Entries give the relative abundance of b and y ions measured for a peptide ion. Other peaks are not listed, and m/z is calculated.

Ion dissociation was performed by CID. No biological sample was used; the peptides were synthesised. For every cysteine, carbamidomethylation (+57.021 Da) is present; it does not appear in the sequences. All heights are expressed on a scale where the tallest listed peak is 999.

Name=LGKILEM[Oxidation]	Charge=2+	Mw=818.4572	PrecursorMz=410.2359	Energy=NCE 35
166.0532;699 <y1+>
171.1128;160 <b2+>
263.1916;40 <b5++>
295.0958;559 <y2+>
299.2078;170 <b3+>
325.1831;10 <y5++>
327.7129;40 <b6++>
353.6938;20 <y6++>
521.2640;200 <y4+>
525.3759;969 <b5+>
649.3589;490 <y5+>
654.4185;979 <b6+>
706.3804;999 <y6+>

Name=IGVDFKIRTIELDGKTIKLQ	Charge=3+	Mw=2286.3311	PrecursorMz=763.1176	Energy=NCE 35
260.1605;82 <y2+>
365.7447;16 <y6++>
385.2082;147 <b4+>
388.2554;115 <y3+>
394.2554;131 <y7++>
451.7689;16 <y8++>
465.2820;33 <b8++>
501.3395;98 <y4+>
508.3109;115 <y9++>
515.8058;66 <b9++>
532.2766;66 <b5+>
572.3478;98 <b10++>
572.8323;49 <y10++>
602.3872;229 <y5+>
629.3743;115 <y11++>
636.8691;147 <b11++>
660.3715;98 <b6+>
679.8981;66 <y12++>
693.4112;197 <b12++>
730.4822;131 <y6+>
750.9247;492 <b13++>
773.4556;49 <b7+>
779.4354;49 <b14++>
787.5036;328 <y7+>
814.4907;180 <y14++>
843.4828;393 <b15++>
878.5382;311 <y15++>
894.0067;164 <b16++>
902.5306;147 <y8+>
929.5567;98 <b8+>
950.5488;442 <b17++>
952.0724;344 <y16++>
1009.5859;393 <y17++>
1014.5963;688 <b18++>
1015.6146;393 <y9+>
1030.6044;66 <b9+>
1059.1201;66 <y18++>
1071.1383;999 <b19++>
1087.6309;147 <y19++>
1143.6885;49 <b10+>
1144.6572;131 <y10+>
1272.7311;115 <b11+>
1385.8151;33 <b12+>
1500.8420;131 <b13+>

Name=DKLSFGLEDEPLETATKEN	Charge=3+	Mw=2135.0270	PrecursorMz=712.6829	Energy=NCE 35
244.1292;55 <b2+>
262.1034;37 <y2+>
357.2133;37 <b3+>
390.1983;74 <y3+>
444.2453;55 <b4+>
445.7346;37 <b8++>
491.2460;185 <y4+>
501.7588;296 <y9++>
503.2480;37 <b9++>
562.2831;166 <y5+>
566.2800;37 <y10++>
567.7693;74 <b10++>
591.3137;111 <b5+>
616.2957;55 <b11++>
623.7935;37 <y11++>
648.3351;55 <b6+>
663.3308;407 <y6+>
672.8377;185 <b12++>
688.3148;92 <y12++>
737.3590;240 <b13++>
744.8569;19 <y13++>
761.4192;166 <b7+>
773.3676;55 <y14++>
787.8829;92 <b14++>
792.3734;204 <y7+>
823.4014;185 <b15++>
846.9018;74 <y15++>
873.9252;130 <b16++>
890.4618;92 <b8+>
905.4575;148 <y8+>
937.9727;166 <b17++>
946.9598;166 <y17++>
1002.5102;999 <y9+>
1005.4888;55 <b9+>
1011.0073;37 <y18++>
1134.5314;185 <b10+>
1344.6682;37 <b12+>

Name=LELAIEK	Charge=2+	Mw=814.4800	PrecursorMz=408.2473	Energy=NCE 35
147.1128;40 <y1+>
243.1339;450 <b2+>
276.1554;20 <y2+>
351.7053;40 <y6++>
356.2180;50 <b3+>
389.2395;70 <y3+>
427.2551;30 <b4+>
460.2766;120 <y4+>
540.3392;30 <b5+>
573.3607;999 <y5+>
669.3818;20 <b6+>
702.4033;110 <y6+>

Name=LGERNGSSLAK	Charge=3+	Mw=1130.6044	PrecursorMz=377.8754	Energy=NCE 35
147.1128;20 <y1+>
171.1128;50 <b2+>
218.1499;20 <y2+>
285.6534;20 <b5++>
300.1554;130 <b3+>
314.1641;10 <b6++>
331.2340;20 <y3+>
357.6801;40 <b7++>
401.1961;10 <b8++>
416.7354;40 <y8++>
418.2660;80 <y4+>
457.7382;20 <b9++>
481.2567;410 <y9++>
493.2567;20 <b10++>
505.2980;20 <y5+>
509.7674;999 <y10++>
562.3195;20 <y6+>
570.2994;10 <b5+>

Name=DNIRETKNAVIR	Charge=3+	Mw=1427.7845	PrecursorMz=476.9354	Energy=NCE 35
175.1190;141 <y1+>
229.6579;35 <y4++>
230.0771;129 <b2+>
286.6794;59 <y5++>
288.2030;153 <y2+>
314.6561;24 <b5++>
343.1612;47 <b3+>
350.7269;82 <y6++>
365.1799;24 <b6++>
387.2714;294 <y3+>
401.2507;541 <y7++>
429.2274;106 <b7++>
458.3085;999 <y4+>
465.7720;435 <y8++>
486.2489;117 <b8++>
499.2623;94 <b4+>
521.7675;94 <b9++>
543.8226;388 <y9++>
571.3016;82 <b10++>
572.3515;975 <y5+>
600.3646;306 <y10++>
628.3049;552 <b5+>
657.3860;59 <y11++>
700.4464;47 <y6+>
729.3526;212 <b6+>
857.4476;129 <b7+>

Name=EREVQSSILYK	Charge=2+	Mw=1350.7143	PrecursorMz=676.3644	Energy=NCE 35
286.1510;38 <b2+>
310.1761;346 <y2+>
415.1936;38 <b3+>
423.2602;211 <y3+>
465.2380;19 <b8++>
514.2620;58 <b4+>
521.7800;19 <b9++>
536.3442;58 <y4+>
603.3117;38 <b10++>
611.8431;442 <y10++>
623.3763;58 <y5+>
642.3206;96 <b5+>
710.4083;96 <y6+>
729.3526;38 <b6+>
816.3846;135 <b7+>
838.4669;58 <y7+>
929.4687;538 <b8+>
937.5353;38 <y8+>
1042.5527;999 <b9+>
1066.5779;77 <y9+>
1205.6161;403 <b10+>

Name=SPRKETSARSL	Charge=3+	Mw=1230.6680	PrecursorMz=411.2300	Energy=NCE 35
185.0921;51 <b2+>
219.1339;51 <y2+>
235.1477;102 <b4++>
267.1557;51 <y5++>
299.6690;794 <b5++>
317.6796;154 <y6++>
341.1932;359 <b3+>
350.1928;589 <b6++>
375.2350;205 <y3+>
382.2009;435 <y7++>
393.7089;435 <b7++>
429.2274;51 <b8++>
446.2722;666 <y4+>
469.2881;384 <b4+>
507.2780;77 <b9++>
524.2989;205 <y9++>
533.3042;999 <y5+>
550.7940;77 <b10++>
572.8253;128 <y10++>
598.3307;205 <b5+>
634.3519;461 <y6+>
763.3945;51 <y7+>

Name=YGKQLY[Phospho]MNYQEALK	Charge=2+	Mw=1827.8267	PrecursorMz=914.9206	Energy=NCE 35
260.1969;20 <y2+>
331.2340;200 <y3+>
349.1870;180 <b3+>
460.2766;310 <y4+>
477.2456;509 <b4+>
539.7250;10 <b8++>
588.3351;190 <y5+>
590.3297;370 <b5+>
620.2594;20 <y9++>
621.2567;40 <b9++>
676.8015;50 <y10++>
685.2859;30 <b10++>
740.8307;130 <y11++>
749.8073;140 <b11++>
751.3985;310 <y6+>
785.3258;250 <b12++>
804.8782;999 <y12++>
833.3593;989 <b6+>
841.8679;90 <b13++>
865.4414;899 <y7+>
964.3998;220 <b7+>
996.4819;899 <y8+>
1078.4427;180 <b8+>
1239.5116;949 <y9+>
1241.5061;290 <b9+>
1352.5956;949 <y10+>
1369.5647;130 <b10+>
1480.6542;50 <y11+>
1498.6073;160 <b11+>
1569.6444;130 <b12+>
1665.7706;30 <y13+>
1682.7284;110 <b13+>

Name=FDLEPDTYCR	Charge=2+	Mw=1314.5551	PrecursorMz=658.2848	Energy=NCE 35
263.1026;40 <b2+>
335.1496;10 <y2+>
376.1867;80 <b3+>
406.1738;60 <y6++>
498.2129;20 <y3+>
505.2293;340 <b4+>
527.2371;40 <y8++>
599.2606;20 <y4+>
714.2875;10 <y5+>
811.3403;999 <y6+>
940.3829;100 <y7+>
1053.4669;50 <y8+>

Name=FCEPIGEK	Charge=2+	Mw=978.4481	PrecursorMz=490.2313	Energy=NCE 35
147.1128;20 <y1+>
308.1064;380 <b2+>
333.1768;110 <y3+>
416.6971;150 <y7++>
437.1489;200 <b3+>
446.2609;10 <y4+>
543.3137;470 <y5+>
647.2858;60 <b5+>
672.3563;999 <y6+>
832.3869;160 <y7+>
833.3498;150 <b7+>

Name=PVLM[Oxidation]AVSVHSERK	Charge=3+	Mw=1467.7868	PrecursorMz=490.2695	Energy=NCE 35
197.1284;100 <b2+>
260.1479;10 <y4++>
303.2139;40 <y2+>
310.2125;20 <b3+>
328.6774;60 <y5++>
378.2116;20 <y6++>
421.7276;30 <y7++>
432.2565;20 <y3+>
457.2479;30 <b4+>
471.2618;30 <y8++>
475.7600;60 <b9++>
506.7803;70 <y9++>
519.2885;110 <y4+>
528.2850;30 <b5+>
580.2980;150 <y10++>
583.7974;30 <b11++>
627.3535;30 <b6+>
636.8401;999 <y11++>
656.3475;60 <y5+>
661.8479;20 <b12++>
686.3743;190 <y12++>
714.3855;30 <b7+>
842.4479;20 <y7+>

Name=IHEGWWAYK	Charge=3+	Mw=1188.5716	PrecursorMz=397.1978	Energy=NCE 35
147.1128;30 <y1+>
191.1103;40 <y3++>
251.1503;70 <b2+>
284.1499;480 <y4++>
310.1761;170 <y2+>
312.1505;699 <b5++>
377.1896;20 <y5++>
380.1928;60 <b3+>
381.2133;999 <y3+>
405.1901;500 <b6++>
437.2143;30 <b4+>
440.7086;110 <b7++>
522.2404;40 <b8++>
567.2925;430 <y4+>
623.2936;360 <b5+>
809.3729;20 <b6+>
810.3933;10 <y6+>

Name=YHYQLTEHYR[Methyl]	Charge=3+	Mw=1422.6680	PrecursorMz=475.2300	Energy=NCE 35
189.1346;50 <y1+>
245.1321;70 <y3++>
301.1295;400 <b2+>
309.6534;10 <y4++>
352.1979;100 <y2+>
353.1714;30 <b5++>
360.1772;60 <y5++>
403.6952;80 <b6++>
416.7192;60 <y6++>
468.2165;40 <b7++>
480.7485;30 <y7++>
489.2568;120 <y3+>
536.7460;30 <b8++>
562.2802;999 <y8++>
592.2514;20 <b4+>
618.2994;100 <y4+>
630.8096;110 <y9++>
705.3355;40 <b5+>
719.3471;70 <y5+>
832.4312;80 <y6+>
935.4258;20 <b7+>